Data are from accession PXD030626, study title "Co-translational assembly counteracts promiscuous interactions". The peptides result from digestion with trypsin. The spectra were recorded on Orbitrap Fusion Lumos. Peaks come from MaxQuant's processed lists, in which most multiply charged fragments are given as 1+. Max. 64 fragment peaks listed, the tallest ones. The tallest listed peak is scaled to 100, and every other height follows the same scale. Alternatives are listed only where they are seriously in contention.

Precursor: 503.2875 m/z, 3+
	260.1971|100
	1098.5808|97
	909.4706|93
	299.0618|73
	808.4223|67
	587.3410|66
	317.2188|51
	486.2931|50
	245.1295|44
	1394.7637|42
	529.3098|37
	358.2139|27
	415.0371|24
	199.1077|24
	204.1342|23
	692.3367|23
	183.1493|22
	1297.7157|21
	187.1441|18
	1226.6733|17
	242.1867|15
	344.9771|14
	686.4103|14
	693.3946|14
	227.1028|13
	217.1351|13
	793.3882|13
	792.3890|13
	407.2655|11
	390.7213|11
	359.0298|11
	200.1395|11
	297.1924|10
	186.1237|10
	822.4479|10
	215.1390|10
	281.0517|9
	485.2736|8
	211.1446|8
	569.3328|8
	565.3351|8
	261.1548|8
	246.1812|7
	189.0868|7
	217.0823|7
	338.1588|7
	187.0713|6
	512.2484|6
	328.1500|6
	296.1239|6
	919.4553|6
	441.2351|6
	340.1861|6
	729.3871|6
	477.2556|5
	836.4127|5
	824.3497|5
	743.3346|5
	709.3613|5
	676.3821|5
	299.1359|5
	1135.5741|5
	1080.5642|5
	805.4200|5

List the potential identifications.
1. LPAKPSNNVTPEIK, probability 99%

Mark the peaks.
183.1493 -> a2, 211.1446 -> b2, 242.1867 -> y2-H2O, 260.1971 -> y2, 297.1924 -> internal-PAK, 299.1359 -> internal-PSN, 328.1500 -> internal-TPE, 340.1861 -> internal-PEI, 441.2351 -> internal-TPEI, 486.2931 -> y4, 512.2484 -> internal-PSNNV, 569.3328 -> y5-H2O, 587.3410 -> y5, 686.4103 -> y6, 805.4200 -> b8-NH3, 822.4479 -> b8, 1080.5642 -> y10-H2O, 1098.5808 -> y10, 1226.6733 -> y11, 1297.7157 -> y12, 1394.7637 -> y13

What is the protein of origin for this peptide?
Oxysterol-binding protein homolog 2 (OSH2, Q12451), residues 252 to 265.

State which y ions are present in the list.
y2, y4, y5, y6, y10, y11, y12 and y13.